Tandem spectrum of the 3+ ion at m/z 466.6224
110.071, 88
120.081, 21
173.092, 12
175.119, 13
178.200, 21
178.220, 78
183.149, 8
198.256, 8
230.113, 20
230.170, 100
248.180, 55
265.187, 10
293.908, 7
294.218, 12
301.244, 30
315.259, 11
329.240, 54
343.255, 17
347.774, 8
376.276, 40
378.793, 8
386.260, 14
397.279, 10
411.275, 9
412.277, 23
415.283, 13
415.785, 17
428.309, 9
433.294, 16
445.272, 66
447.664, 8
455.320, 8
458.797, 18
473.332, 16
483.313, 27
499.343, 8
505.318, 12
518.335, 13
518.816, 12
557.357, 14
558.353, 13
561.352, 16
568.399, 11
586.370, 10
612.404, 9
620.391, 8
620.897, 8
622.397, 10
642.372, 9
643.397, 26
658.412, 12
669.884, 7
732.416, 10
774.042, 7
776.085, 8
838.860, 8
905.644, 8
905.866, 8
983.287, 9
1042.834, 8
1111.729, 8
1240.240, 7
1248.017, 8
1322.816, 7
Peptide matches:
1. (tmt)-VGLSGPPGAGK(tmt) [99%]
Modifications: a TMT 6/10/11-plex tag on the N-terminus and a TMT 6/10/11-plex tag on K11
Theoretical neutral mass: 1396.8444 Da
Error: +0.7 ppm
Bond coverage: 9 of 10
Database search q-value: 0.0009
Source protein: Methylmalonic aciduria type A homolog, mitochondrial (Mmaa, Q8C7H1)
Position in protein: 143-153
Observed mass: 1396.845 Da
Fragment ions:
110.071, 88 [?]
120.081, 21 [?]
173.092, 12 [?]
175.119, 13 [?]
178.200, 21 [?]
178.220, 78 [?]
183.149, 8 [?]
198.256, 8 [?]
230.113, 20 [?]
230.170, 100 [whole tag]
248.180, 55 [?]
265.187, 10 [?]
293.908, 7 [?]
294.218, 12 [?]
301.244, 30 [a1]
315.259, 11 [?]
329.240, 54 [b1]
343.255, 17 [?]
347.774, 8 [?]
376.276, 40 [y1]
378.793, 8 [?]
386.260, 14 [b2]
397.279, 10 [?]
411.275, 9 [?]
412.277, 23 [?]
415.283, 13 [y2-H2O]
415.785, 17 [?]
428.309, 9 [?]
433.294, 16 [y2]
445.272, 66 [?]
447.664, 8 [?]
455.320, 8 [?]
458.797, 18 [?]
473.332, 16 [?]
483.313, 27 [?]
499.343, 8 [b3]
505.318, 12 [?]
518.335, 13 [?]
518.816, 12 [?]
557.357, 14 [?]
558.353, 13 [?]
561.352, 16 [y4]
568.399, 11 [?]
586.370, 10 [b4]
612.404, 9 [?]
620.391, 8 [?]
620.897, 8 [?]
622.397, 10 [?]
642.372, 9 [?]
643.397, 26 [b5]
658.412, 12 [y5]
669.884, 7 [?]
732.416, 10 [?]
774.042, 7 [?]
776.085, 8 [?]
838.860, 8 [?]
905.644, 8 [?]
905.866, 8 [?]
983.287, 9 [?]
1042.834, 8 [?]
1111.729, 8 [?]
1240.240, 7 [?]
1248.017, 8 [?]
1322.816, 7 [?]

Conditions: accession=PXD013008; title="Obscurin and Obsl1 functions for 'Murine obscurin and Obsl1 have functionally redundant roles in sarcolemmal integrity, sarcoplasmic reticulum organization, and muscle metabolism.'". Derived from Mus musculus. Sample conditions: run type: fraction series; material: soleus muscle. Proteins were proteolysed with trypsin. Data were collected with HCD fragmentation on LTQ Orbitrap Elite.